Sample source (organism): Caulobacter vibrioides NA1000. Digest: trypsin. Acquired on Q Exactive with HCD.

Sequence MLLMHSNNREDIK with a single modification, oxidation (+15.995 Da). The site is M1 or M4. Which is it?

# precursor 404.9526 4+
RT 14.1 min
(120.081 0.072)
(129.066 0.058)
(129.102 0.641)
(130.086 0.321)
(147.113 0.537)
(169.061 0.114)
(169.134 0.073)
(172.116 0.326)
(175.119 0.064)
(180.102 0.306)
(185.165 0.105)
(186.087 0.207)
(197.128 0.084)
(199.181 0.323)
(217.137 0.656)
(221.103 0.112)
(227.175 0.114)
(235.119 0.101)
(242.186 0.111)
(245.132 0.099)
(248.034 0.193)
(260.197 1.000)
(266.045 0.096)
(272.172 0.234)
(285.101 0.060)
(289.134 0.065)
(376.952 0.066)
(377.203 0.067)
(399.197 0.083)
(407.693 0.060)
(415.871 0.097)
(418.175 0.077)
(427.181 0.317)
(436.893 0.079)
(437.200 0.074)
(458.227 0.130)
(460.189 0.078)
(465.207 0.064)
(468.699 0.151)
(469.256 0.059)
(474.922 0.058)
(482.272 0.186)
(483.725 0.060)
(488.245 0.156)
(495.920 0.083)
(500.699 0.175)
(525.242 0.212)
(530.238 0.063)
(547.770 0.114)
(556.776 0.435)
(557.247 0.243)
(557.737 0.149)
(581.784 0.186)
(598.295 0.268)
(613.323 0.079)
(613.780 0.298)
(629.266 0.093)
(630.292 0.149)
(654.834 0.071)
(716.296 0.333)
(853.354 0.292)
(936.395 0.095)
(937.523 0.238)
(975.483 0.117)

Position of the modification: M4. Written out: MLLM(+15.99)HSNNREDIK. Checked against b2 at 245.132, y11(3+) at 458.227 and y10(2+) at 630.292: M4 fits, no fit for M1.

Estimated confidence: 0.98
Labelled peaks:
  129.102 y1-H2O
  130.086 y1-NH3
  147.113 y1
  217.137 a2
  242.186 y2-H2O
  245.132 b2
  260.197 y2
  458.227 y11(3+)
  488.245 y8(2+)
  495.920 y12(3+)
  547.770 y9-H2O(2+)
  556.776 y9(2+)
  598.295 y10-CH4SO(2+)
  630.292 y10(2+)
  975.483 y8